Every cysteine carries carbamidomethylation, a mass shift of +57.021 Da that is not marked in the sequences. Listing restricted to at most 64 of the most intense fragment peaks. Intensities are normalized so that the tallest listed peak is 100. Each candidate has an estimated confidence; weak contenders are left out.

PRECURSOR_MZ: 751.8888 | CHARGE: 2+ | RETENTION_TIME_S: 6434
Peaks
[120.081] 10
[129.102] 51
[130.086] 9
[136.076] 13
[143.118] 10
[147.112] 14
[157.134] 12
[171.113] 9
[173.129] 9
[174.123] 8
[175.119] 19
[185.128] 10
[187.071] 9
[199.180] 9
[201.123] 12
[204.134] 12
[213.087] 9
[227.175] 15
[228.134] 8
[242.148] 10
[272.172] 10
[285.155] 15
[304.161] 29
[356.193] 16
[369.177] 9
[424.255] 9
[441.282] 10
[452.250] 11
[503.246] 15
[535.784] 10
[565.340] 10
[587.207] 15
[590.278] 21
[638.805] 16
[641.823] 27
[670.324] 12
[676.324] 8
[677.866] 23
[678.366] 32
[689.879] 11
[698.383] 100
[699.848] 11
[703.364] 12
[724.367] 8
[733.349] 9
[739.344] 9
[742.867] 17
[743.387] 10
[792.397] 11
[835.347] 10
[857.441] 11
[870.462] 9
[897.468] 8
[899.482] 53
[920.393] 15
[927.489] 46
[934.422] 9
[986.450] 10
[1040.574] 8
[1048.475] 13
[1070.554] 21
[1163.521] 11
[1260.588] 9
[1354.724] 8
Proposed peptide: LLLDKDEVSADER (prob. 90%)
Chemical formula: C63H107N17O25 | Share of listed intensity explained: 12% | Bonds covered: 6 of 12 | Precursor neutral mass: 1501.763 Da | Order not shown by the fragments: D4-K5, D6-E7, V8-D11
Peak labels: {"y1": 175.119, "a2": 199.180, "b2": 227.175, "y2": 304.161, "y11(2+)": 638.805, "y6": 676.324, "y8": 920.393, "y10": 1163.521}

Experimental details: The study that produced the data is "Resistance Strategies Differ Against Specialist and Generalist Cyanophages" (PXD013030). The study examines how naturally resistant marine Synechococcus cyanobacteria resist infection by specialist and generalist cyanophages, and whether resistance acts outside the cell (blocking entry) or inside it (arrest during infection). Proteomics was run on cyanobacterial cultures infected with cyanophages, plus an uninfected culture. Sample details: organism: Synechococcus; treatment: cyanophage infection. Protein cleavage by trypsin. Tandem mass spectra were obtained on Q Exactive by means of HCD fragmentation.